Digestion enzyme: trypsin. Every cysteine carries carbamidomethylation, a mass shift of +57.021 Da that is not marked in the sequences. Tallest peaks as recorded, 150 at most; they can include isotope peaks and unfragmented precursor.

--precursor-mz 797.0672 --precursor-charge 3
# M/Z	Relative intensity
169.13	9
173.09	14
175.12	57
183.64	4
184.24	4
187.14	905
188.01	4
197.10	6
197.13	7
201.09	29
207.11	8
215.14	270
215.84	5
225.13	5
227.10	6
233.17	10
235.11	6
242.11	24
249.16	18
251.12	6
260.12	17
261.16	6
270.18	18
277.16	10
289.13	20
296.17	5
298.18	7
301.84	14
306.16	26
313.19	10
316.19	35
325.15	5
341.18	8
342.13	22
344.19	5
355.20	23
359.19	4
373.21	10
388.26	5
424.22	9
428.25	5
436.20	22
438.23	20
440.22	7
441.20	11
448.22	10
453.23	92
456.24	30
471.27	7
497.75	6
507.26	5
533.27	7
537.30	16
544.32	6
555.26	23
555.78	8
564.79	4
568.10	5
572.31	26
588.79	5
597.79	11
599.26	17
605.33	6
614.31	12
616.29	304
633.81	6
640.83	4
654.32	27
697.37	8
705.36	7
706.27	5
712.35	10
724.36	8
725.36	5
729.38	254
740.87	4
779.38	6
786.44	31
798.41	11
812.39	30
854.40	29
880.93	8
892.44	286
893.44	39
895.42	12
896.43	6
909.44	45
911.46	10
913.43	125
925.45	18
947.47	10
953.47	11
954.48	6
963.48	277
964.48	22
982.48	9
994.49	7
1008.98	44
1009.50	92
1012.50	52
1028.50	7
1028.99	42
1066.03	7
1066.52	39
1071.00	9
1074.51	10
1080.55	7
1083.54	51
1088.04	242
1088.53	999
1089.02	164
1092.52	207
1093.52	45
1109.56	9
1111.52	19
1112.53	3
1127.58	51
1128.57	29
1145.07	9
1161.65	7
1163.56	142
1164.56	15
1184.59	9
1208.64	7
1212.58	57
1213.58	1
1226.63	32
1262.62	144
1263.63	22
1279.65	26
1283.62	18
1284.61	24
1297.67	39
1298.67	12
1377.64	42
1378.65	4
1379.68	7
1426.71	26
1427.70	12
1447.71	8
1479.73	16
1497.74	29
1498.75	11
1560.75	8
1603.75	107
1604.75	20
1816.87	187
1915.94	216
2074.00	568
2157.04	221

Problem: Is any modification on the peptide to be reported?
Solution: No modifications to list.

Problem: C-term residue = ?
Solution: Arginine, written R.

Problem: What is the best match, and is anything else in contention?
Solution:
1) TLTGTVGRPEDVAEAYLYFMR	99%

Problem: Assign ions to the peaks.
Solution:
- internal-AE-CO, 173.09
- y1, 175.12
- a2, 187.14
- b2-H2O, 197.13
- internal-AE, 201.09
- internal-AY-CO, 207.11
- b2, 215.14
- internal-PE, 227.10
- internal-AY, 235.11
- internal-TGT-H2O, 242.11
- internal-YL-CO, 249.16
- internal-TGT, 260.12
- internal-YL, 277.16
- y2-NH3, 289.13
- b3-H2O, 298.18
- y2, 306.16
- b3, 316.19
- internal-PED, 342.13
- b4-H2O, 355.20
- internal-TGTV, 359.19
- b4, 373.21
- internal-LYF, 424.22
- y3-NH3, 436.20
- internal-YLY, 440.22
- internal-PEDV, 441.20
- y3, 453.23
- b5-H2O, 456.24
- b11-NH3++, 555.78
- y4-NH3, 599.26
- y4, 616.29
- b13-NH3++, 640.83
- y5-NH3, 712.35
- y5, 729.38
- b15-NH3++, 740.87
- b8, 786.44
- y6, 892.44
- y6 isotope, 893.44
- y7, 963.48
- y7 isotope, 964.48
- y17++, 1008.98
- y18-H2O++, 1028.50
- y18-NH3++, 1028.99
- y8-H2O, 1074.51
- y19++, 1088.04
- y8, 1092.52
- y8 isotope, 1093.52
- b11-H2O, 1109.56
- b11, 1127.58
- y9, 1163.56
- y9 isotope, 1164.56
- b12-H2O, 1208.64
- b12, 1226.63
- y10, 1262.62
- y10 isotope, 1263.63
- b13-H2O, 1279.65
- b13, 1297.67
- b13 isotope, 1298.67
- y11, 1377.64
- y11 isotope, 1378.65
- b14, 1426.71
- b14 isotope, 1427.70
- b15-H2O, 1479.73
- b15, 1497.74
- b15 isotope, 1498.75
- y13, 1603.75
- y13 isotope, 1604.75
- y15, 1816.87
- y16, 1915.94
- y18, 2074.00
- y19-H2O, 2157.04

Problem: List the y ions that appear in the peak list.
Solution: y1, y2, y3, y4, y5, y6, y7, y8, y9, y10, y11, y13, y15, y16, y17, y18 and y19.